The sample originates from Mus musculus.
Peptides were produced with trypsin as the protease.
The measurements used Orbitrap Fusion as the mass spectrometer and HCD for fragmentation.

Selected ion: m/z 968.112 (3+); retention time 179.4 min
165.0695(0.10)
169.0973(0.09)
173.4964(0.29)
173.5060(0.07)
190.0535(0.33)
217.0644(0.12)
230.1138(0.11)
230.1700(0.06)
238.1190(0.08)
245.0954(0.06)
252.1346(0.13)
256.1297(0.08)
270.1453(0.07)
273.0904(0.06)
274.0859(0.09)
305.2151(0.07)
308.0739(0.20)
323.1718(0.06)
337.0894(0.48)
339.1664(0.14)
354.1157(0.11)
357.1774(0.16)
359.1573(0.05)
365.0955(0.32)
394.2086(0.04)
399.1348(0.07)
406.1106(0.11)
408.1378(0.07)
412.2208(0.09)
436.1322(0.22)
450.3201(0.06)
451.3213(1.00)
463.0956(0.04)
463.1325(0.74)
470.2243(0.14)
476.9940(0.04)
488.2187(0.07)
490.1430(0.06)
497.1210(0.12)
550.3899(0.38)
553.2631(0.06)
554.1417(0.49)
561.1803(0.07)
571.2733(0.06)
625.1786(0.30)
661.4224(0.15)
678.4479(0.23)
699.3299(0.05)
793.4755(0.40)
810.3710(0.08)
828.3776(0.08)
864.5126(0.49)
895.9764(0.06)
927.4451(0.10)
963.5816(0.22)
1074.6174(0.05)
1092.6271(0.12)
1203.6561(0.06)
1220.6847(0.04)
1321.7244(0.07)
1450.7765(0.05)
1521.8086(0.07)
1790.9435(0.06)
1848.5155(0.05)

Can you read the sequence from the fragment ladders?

Since the precursor at m/z 968.112 has charge 3+, its neutral mass is 2901.314 Da.

Reading from the C-terminal end, the y series starts at water plus a proton (19.018):
y1 451.3213: +432.3035 = K(+304.21)
y2 550.3899: +99.0686 = V
y3 678.4479: +128.0580 = Q
y4 793.4755: +115.0276 = D
y5 864.5126: +71.0371 = A
y6 963.5816: +99.0690 = V
y7 1092.6271: +129.0455 = E
y8 1220.6847: +128.0576 = Q
y9 1321.7244: +101.0397 = T
y10 1450.7765: +129.0521 = E
y11 1521.8086: +71.0321 = A
y(n) 1790.9435: +269.1349 = an unresolved gap
From the final y ion to the whole peptide (MH+): 1111.38 = an unresolved gap

b ladder (N-terminus first), start = proton (1.007):
b1 190.0535: +189.0462 = M(+15.99) with the terminal +42.01
b2 337.0894: +147.0359 = M(+15.99)
b3 497.1210: +160.0316 = C(+57.02)
b4 554.1417: +57.0207 = G
b5 625.1786: +71.0369 = A

The complement of y 1790.9435 lies 487.21 from b 625.1786: an unresolved gap

Partial sequence: [Acetyl]-M[Oxidation]M[Oxidation]C[Carbamidomethyl]GA(487.21 Da)(269.1349 Da)AETQEVADQVK[TMTpro].

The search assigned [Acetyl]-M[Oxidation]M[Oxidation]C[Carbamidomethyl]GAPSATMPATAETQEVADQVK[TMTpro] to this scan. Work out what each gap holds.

487.21: PSATM, 487.210 by calculation
269.1349: PAT, 269.138 by calculation
Peptide mass: 2901.319 Da (calculated).

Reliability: almost certain, 99%
Peak annotations: int AP = 169.10, b1 = 190.05, int TQ = 230.11, int APS-H2O = 238.12, int PAT-H2O = 252.13, int APS = 256.13, int PAT = 270.15, b2-CH4SO = 273.09, intact tag = 305.22, int M[Oxidation]C[Carbamidomethyl] = 308.07, b2 = 337.09, int QEV-H2O = 339.17, int QEV = 357.18, int ETQ = 359.16, int M[Oxidation]C[Carbamidomethyl]G = 365.10, int M[Oxidation]C[Carbamidomethyl]GA = 436.13, y1 = 451.32, int PATAE = 470.22, int PSATM = 488.22, b4-CH4SO = 490.14, b3 = 497.12, y2 = 550.39, b4 = 554.14, b5-CH4SO = 561.18, int PATAET = 571.27, b5 = 625.18, y3-NH3 = 661.42, y3 = 678.45, y4 = 793.48, y5 = 864.51, y14++ = 895.98, y6 = 963.58, y7-H2O = 1074.62, y7 = 1092.63, y8-NH3 = 1203.66, y8 = 1220.68, y9 = 1321.72, y10 = 1450.78, y11 = 1521.81, y14 = 1790.94